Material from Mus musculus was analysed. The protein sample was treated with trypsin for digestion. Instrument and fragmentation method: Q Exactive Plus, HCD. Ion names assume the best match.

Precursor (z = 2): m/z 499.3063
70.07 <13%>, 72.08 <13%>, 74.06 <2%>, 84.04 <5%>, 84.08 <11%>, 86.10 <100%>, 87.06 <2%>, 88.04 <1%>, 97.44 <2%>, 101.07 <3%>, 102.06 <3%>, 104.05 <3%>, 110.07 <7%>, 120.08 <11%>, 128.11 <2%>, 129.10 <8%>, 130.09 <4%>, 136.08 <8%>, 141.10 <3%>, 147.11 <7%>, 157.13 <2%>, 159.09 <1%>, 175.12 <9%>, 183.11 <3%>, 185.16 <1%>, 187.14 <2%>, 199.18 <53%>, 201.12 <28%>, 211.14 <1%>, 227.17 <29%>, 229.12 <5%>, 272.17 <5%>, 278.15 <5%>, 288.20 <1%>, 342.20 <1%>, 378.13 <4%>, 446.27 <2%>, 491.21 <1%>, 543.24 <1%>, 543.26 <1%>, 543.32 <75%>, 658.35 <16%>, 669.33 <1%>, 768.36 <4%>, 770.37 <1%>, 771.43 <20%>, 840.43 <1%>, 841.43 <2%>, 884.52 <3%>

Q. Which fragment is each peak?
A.
70.07	immonium P
86.10	immonium L/I
88.04	immonium D
175.12	y1
183.11	int SL-H2O
199.18	a2
201.12	int SL
227.17	b2
229.12	int ID
272.17	y5²⁺
288.20	y2
342.20	int LID
446.27	y4
543.32	y5
658.35	y6
771.43	y7
884.52	y8

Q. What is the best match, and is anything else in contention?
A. LLIDPASLR
Conf.: almost certain

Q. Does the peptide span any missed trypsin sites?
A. No missed sites.

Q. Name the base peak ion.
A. m/z 86.10 is assigned as immonium L/I, that is, the immonium ion of leucine or isoleucine.

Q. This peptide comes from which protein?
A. Isoleucine--tRNA ligase, cytoplasmic (Iars1, Q8BU30), residues 786 to 794.